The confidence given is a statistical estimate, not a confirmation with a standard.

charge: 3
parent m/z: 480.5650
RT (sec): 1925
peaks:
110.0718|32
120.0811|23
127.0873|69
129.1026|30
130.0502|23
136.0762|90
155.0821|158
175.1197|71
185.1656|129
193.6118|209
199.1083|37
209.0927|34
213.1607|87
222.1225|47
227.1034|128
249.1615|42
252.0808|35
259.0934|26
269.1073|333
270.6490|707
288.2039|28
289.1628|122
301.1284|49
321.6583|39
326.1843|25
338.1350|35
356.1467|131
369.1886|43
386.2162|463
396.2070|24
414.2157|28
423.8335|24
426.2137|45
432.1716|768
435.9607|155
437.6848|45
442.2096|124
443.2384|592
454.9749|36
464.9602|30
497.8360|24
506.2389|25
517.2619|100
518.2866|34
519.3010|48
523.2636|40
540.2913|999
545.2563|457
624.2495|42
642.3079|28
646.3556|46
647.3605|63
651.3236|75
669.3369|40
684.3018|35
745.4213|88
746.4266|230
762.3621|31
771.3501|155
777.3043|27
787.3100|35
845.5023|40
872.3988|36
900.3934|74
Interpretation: MHYLPEEPGPGGR 0.99
PTMs: none | Chemical formula: C63H94N18O19S | Share of listed intensity explained: 79% | Backbone bonds with an ion: 10 of 12 | Order taken from the database: M1-H2
Fragment matches: 175.12 y1+, 289.16 y3+, 386.22 y4+, 193.61 y4++, 443.24 y5+, 222.12 y5++, 540.29 y6+, 270.65 y6++, 669.34 y7+, 269.11 b2+, 432.17 b3+, 545.26 b4+, 642.31 b5+, 321.66 b5++, 771.35 b6+, 900.39 b7+, 369.19 y4-NH3+, 426.21 y5-NH3+, 523.26 y6-NH3+, 651.32 y7-H2O+, 517.26 a4+, 872.40 a7+, 127.09 internal PG-CO, 155.08 internal PG, 199.11 internal PE-CO, 209.09 internal PE-H2O, 227.10 internal PE, 259.09 internal EE, 301.13 internal HY, 338.14 internal PEE-H2O, 356.15 internal PEE, 414.22 internal HYL, 110.07 Imm-H, 136.08 Imm-Y

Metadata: The biological source of the sample is Homo sapiens. Fragmentation was carried out by HCD.